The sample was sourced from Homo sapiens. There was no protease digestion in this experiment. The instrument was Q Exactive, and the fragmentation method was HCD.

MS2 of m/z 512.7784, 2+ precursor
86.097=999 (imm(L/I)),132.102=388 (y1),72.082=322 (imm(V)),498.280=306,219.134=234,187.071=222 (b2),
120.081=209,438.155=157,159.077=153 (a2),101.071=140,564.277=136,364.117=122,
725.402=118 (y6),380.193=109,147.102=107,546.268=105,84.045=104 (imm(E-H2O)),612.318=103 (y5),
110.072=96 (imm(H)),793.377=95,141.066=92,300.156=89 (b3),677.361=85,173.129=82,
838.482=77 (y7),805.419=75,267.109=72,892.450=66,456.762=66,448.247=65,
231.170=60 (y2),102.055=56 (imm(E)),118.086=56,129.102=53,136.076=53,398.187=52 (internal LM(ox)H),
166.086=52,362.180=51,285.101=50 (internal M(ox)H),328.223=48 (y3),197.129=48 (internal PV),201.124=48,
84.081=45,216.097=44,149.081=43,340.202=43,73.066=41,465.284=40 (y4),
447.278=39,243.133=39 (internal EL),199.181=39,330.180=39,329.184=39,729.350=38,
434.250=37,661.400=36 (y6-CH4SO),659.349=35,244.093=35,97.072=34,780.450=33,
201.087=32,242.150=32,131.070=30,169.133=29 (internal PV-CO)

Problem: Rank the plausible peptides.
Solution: GELLM(ox)HPVL [99%]

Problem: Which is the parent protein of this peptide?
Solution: 26S proteasome non-ATPase regulatory subunit 13 (PSMD13, Q9UNM6), residues 214 to 222.

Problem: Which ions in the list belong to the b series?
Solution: b2 and b3.

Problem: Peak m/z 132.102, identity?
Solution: It is y1 at m/z 132.102: the last residue (L), charge 1+.